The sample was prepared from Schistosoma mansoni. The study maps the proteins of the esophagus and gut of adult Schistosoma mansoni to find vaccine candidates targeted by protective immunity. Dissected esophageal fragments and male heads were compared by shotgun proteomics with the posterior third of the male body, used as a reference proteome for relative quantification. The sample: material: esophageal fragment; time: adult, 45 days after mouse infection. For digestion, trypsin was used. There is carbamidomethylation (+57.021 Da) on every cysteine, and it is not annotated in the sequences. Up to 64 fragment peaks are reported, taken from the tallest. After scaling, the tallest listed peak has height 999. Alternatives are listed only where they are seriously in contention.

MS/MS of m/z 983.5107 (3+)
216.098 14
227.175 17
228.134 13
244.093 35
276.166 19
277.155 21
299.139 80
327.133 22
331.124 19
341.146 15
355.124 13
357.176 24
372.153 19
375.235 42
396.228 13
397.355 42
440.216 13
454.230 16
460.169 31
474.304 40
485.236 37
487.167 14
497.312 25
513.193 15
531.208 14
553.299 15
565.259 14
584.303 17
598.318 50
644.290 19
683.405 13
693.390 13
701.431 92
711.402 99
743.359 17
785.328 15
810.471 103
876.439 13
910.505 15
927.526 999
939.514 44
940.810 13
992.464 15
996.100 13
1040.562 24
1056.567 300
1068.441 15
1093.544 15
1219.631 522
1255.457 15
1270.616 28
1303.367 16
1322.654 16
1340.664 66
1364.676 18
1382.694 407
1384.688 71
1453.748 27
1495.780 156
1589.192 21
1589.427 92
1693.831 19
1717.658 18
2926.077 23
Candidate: LIQDQLVETNDAIIYYEPENLVVTR, almost certain
Formula: C132H210N32O44 | Monoisotopic mass: 2947.5179 Da | Share of listed intensity explained: 85% | Backbone bonds with an ion: 16 of 24 | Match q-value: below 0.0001 | Measured neutral mass: 2947.510 Da | Stretches of unproven order: Q3-Q5, N10-A12, P18-E19, N20-L21, T24-R25
Peak identities: 276.166 (y2) | 375.235 (y3) | 474.304 (y4) | 701.431 (y6) | 927.526 (y8) | 1056.567 (y9) | 1219.631 (y10) | 1382.694 (y11) | 1495.780 (y12) | 227.175 (b2) | 598.318 (b5) | 711.402 (b6) | 810.471 (b7) | 939.514 (b8) | 1040.562 (b9) | 1340.664 (b12) | 1453.748 (b13) | 910.505 (y8-NH3) | 1364.676 (y11-H2O) | 693.390 (b6-H2O) | 1322.654 (b12-H2O) | 683.405 (a6) | 216.098 (internal TN) | 228.134 (internal NL) | 244.093 (internal QD) | 277.155 (internal IY) | 299.139 (internal YY-CO) | 327.133 (internal YY) | 331.124 (internal TND) | 341.146 (internal PEN) | 357.176 (internal IQD) | 372.153 (internal QDQ) | 440.216 (internal IYY) | 454.230 (internal PENL) | 460.169 (internal ETND) | 485.236 (internal IQDQ) | 553.299 (internal IIYY)